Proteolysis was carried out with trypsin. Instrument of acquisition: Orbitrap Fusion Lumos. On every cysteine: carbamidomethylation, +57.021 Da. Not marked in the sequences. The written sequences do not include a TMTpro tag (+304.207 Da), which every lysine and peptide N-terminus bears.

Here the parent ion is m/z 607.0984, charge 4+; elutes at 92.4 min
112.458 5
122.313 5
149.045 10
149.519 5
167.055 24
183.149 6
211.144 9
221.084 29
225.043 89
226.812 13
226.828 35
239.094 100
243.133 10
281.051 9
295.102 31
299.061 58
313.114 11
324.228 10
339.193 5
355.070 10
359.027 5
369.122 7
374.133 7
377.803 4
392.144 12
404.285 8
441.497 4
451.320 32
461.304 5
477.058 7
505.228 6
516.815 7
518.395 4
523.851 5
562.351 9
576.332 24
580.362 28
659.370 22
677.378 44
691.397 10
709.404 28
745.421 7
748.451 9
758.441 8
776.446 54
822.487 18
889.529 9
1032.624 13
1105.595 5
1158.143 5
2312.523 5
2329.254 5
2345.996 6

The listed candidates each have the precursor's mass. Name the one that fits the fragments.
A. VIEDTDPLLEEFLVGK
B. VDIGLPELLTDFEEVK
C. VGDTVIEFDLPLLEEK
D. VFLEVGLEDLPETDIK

VGDTVIEFDLPLLEEK, labeled C.

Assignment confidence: 99%
Ions assigned: int. LPL at 324.228 | int. EFD-H2O at 374.133 | int. EFD at 392.144 | b1 at 404.285 | y1 at 451.320 | b2 at 461.304 | int. IEFD at 505.228 | y6++ at 516.815 | y2-H2O at 562.351 | b3 at 576.332 | y2 at 580.362 | b4-H2O at 659.370 | b4 at 677.378 | y3-H2O at 691.397 | y3 at 709.404 | a5 at 748.451 | b5-H2O at 758.441 | b5 at 776.446 | y4 at 822.487 | b6 at 889.529 | y6 at 1032.624